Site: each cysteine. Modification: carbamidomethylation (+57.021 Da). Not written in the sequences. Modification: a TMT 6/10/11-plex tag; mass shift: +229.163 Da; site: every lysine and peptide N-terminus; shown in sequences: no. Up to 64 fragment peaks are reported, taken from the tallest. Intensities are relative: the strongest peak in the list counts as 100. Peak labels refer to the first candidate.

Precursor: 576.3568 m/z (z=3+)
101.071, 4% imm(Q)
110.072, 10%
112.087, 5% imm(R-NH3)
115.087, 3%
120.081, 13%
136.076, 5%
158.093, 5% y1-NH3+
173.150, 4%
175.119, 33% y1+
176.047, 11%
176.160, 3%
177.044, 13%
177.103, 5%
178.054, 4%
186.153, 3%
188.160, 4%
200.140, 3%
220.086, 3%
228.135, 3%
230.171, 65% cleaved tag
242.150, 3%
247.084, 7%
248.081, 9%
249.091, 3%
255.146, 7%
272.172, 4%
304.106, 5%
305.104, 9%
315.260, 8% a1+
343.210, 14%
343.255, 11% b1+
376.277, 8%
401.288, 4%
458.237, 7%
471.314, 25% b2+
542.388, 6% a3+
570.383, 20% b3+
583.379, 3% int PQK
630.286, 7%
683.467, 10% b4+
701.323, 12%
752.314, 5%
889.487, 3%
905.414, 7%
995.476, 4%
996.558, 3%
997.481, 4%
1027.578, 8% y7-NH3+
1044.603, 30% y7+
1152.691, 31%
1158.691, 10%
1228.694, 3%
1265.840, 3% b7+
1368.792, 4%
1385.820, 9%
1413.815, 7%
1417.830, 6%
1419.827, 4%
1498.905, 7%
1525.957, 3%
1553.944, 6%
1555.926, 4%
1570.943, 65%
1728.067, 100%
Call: LQVLPQKASER [high, 99%]
PTMs: only the fixed ones
Formula: C71[13C]8H137N19[15N]2O21
Calculated monoisotopic mass: 1726.0507 Da
Share of listed intensity explained: 34%
Bonds covered: 6 of 10
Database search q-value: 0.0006
Protein: A-kinase anchor protein 9 (AKAP9, Q99996)
Position in protein: 3526-3536
Taxon: Homo sapiens

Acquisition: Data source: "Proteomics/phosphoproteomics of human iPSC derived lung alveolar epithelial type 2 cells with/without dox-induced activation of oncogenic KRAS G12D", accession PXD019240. Origin (species): Homo sapiens. The sample: strain: iPSC line with NKX2-1 GFP and SFTPC tdTomato reporters; material: iPSC-derived alveolar epithelial type 2 cells; genotype: doxycycline-inducible KRAS G12D in AAVS1; extract: whole proteome; tmt mix: doxycycline vs vehicle. Digestion was done with trypsin. Analysis was carried out on Q Exactive HF-X. Fragment peaks have been charge-reduced to 1+ wherever their charge could be determined.